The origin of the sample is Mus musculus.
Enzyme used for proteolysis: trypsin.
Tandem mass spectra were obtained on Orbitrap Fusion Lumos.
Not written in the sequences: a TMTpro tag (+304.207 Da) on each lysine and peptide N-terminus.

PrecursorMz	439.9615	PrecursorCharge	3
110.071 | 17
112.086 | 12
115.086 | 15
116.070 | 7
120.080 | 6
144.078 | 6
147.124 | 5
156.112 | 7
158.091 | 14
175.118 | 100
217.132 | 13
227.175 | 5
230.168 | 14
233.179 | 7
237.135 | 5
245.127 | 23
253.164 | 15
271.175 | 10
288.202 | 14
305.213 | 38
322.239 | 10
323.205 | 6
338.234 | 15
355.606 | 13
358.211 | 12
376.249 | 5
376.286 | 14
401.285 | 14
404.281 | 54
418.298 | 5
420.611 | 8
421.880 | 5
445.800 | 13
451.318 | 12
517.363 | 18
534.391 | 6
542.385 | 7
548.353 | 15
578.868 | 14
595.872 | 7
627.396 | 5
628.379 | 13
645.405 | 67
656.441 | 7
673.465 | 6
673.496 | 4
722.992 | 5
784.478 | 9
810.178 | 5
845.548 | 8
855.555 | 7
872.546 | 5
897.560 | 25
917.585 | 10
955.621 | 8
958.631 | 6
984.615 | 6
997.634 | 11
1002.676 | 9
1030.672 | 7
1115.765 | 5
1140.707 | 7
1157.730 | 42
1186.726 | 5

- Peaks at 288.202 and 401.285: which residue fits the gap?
  The gap comes to 113.083. The residue that fits is leucine or isoleucine (L/I), residue mass 113.084.

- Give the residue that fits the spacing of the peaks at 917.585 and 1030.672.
  That is a gap of 113.087, so it matches leucine or isoleucine (L/I) (residue mass 113.084).

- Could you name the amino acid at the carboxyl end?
  R (arginine).

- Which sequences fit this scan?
  VLRPFLLR, probability 0.99

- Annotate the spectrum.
  112.086 -> imm. R-NH3; 120.080 -> imm. F; 158.091 -> y1-NH3; 175.118 -> y1; 217.132 -> internal PF-CO; 227.175 -> internal LL; 245.127 -> internal PF; 271.175 -> y2-NH3; 288.202 -> y2; 305.213 -> whole tag; 323.205 -> y5++; 358.211 -> internal PFL; 376.286 -> a1; 401.285 -> y3; 404.281 -> b1; 517.363 -> b2; 548.353 -> y4; 628.379 -> y5-NH3; 645.405 -> y5; 656.441 -> b3-NH3; 673.465 -> b3; 784.478 -> y6-NH3; 897.560 -> y7-NH3; 917.585 -> b5; 1002.676 -> a6; 1030.672 -> b6

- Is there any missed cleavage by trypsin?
  No, none.

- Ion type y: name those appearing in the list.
  y1, y2, y3, y4 and y5.

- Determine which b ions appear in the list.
  b1, b2, b3, b5 and b6.

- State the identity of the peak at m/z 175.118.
  The ion y1 accounts for m/z 175.118: the last residue (R), charge 1+.